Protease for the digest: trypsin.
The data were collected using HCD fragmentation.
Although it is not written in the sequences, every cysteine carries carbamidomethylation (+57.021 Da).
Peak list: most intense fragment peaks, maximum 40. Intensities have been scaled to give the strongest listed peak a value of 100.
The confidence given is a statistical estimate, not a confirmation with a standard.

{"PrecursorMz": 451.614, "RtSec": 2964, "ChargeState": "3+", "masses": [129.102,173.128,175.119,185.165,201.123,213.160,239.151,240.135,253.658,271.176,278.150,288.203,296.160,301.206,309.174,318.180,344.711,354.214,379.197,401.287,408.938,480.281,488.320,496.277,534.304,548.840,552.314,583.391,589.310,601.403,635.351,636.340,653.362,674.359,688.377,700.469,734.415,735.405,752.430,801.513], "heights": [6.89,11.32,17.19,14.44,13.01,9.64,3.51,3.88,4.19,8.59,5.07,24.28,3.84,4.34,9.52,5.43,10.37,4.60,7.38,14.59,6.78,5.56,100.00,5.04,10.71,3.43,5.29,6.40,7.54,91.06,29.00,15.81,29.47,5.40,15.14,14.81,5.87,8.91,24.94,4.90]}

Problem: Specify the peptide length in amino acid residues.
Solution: Residue count: 12.

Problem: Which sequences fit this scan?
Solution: KQPPTTVLSLLR (99%)

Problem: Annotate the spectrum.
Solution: 173.128 = internal TV-CO; 175.119 = y1; 185.165 = internal VL-CO; 201.123 = internal TV; 213.160 = internal VL; 239.151 = b2-H2O; 240.135 = b2-NH3; 271.176 = y2-NH3; 278.150 = internal PPT-H2O; 288.203 = y2; 296.160 = internal PPT; 301.206 = y5++; 318.180 = b6-H2O++; 354.214 = b3; 401.287 = y3; 488.320 = y4; 496.277 = internal PPTTV; 534.304 = b5-H2O; 548.840 = y10++; 552.314 = b5; 583.391 = y5-H2O; 601.403 = y5; 635.351 = b6-H2O; 636.340 = b6-NH3; 653.362 = b6; 700.469 = y6; 734.415 = b7-H2O; 735.405 = b7-NH3; 752.430 = b7; 801.513 = y7

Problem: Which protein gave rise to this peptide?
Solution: Methyl-CpG-binding domain protein 5 (MBD5, Q9P267), residues 660 to 671.

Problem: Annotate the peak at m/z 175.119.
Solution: m/z 175.119 is y1: the last residue (R), charge 1+.